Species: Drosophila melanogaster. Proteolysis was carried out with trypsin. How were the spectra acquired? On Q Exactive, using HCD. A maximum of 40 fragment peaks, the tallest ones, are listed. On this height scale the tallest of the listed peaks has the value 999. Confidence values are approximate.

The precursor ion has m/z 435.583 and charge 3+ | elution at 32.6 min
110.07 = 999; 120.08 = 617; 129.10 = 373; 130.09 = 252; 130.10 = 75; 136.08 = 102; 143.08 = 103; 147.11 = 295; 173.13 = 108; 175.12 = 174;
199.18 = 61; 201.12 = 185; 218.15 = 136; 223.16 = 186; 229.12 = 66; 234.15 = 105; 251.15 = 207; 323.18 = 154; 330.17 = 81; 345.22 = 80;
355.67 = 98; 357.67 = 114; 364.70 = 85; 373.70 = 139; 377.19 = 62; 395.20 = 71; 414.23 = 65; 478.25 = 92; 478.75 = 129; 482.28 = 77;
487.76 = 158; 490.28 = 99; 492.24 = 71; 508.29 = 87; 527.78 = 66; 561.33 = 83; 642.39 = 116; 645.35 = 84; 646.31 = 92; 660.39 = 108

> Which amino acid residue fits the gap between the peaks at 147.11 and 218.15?
The gap comes to 71.04. The residue that fits is alanine (A), residue mass 71.04.

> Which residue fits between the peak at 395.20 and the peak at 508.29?
Gap 113.09: leucine or isoleucine (L/I), residue mass 113.08.

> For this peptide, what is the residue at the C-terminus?
Lysine, symbol K.

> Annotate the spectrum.
y1 +K 147.11, y2 +A 218.15, y6 660.39, b2 +HL 251.15, b4 +GS 395.20, b5 +I 508.29, b6 +H 645.35, b6^2+ 323.18, b7^2+ +T 373.70, b9^2+ +VE 487.76, y1-H2O 129.10, y1-NH3 130.09, y2-NH3 201.12, b4-H2O 377.19, b5-H2O 490.28, b7-H2O^2+ 364.70, b8-H2O^2+ 414.23, b9-H2O^2+ 478.75, a2 223.16, VE internal 229.12, TVE internal 330.17, imm(H) 110.07

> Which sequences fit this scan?
HLGSIHTVEIAK [almost certain, 99%]

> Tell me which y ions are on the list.
y1, y2 and y6.

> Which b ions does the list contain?
b2, b4, b5, b6, b7 and b9.